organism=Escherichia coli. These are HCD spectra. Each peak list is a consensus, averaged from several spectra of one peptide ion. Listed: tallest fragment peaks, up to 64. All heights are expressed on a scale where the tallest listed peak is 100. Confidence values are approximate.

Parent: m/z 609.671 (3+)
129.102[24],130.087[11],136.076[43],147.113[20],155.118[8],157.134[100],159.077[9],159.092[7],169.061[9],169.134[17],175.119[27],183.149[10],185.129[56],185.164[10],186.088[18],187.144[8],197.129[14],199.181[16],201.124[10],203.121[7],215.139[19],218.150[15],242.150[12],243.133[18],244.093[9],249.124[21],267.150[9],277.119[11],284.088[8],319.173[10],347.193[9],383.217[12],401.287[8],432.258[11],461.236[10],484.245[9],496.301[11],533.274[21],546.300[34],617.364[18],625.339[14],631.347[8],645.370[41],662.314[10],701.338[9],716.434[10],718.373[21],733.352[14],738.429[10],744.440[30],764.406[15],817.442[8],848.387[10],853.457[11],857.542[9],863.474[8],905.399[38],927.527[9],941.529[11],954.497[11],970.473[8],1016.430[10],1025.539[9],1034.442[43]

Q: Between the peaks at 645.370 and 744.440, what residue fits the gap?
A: They sit 99.070 apart, and that matches valine (V) (residue mass 99.068).

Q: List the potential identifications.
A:
* ENLDKEQLLVVNLSGR - confident, 99%

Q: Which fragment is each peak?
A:
y1+ 175.119
y3+ 319.173
y4+ 432.258
y5+ 546.300
y6+ 645.370
y7+ 744.440
b2+ 244.093

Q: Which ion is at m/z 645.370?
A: m/z 645.370 is labelled y6+, which refers to the last 6 residues (VNLSGR), charge 1+.

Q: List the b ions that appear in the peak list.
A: b2.